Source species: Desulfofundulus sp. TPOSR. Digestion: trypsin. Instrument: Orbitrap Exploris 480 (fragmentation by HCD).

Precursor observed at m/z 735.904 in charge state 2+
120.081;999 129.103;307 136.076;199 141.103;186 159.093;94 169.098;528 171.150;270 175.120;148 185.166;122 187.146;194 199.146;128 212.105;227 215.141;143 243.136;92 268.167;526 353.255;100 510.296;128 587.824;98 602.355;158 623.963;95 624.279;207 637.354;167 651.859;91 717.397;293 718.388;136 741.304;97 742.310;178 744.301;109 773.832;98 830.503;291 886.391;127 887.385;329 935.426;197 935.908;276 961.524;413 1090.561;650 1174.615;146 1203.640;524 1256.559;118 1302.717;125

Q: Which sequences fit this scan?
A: {"PAVLEMIDVAKER": "99%"}

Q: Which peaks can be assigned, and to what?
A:
175.120 → y1
602.355 → y5
717.397 → y6
961.524 → y8
1090.561 → y9
1203.640 → y10
1302.717 → y11
651.859 → y11++
169.098 → b2
268.167 → b3
510.296 → b5
141.103 → a2
215.141 → int. LE-CO
243.136 → int. LE

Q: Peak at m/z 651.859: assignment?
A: At m/z 651.859: y11++, corresponding to the last 11 residues (VLEMIDVAKER), charge 2+.

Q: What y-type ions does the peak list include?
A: y1, y5, y6, y8, y9, y10 and y11.

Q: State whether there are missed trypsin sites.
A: The chain stayed uncut after K11, which makes 1.

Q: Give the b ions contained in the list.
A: b2, b3 and b5.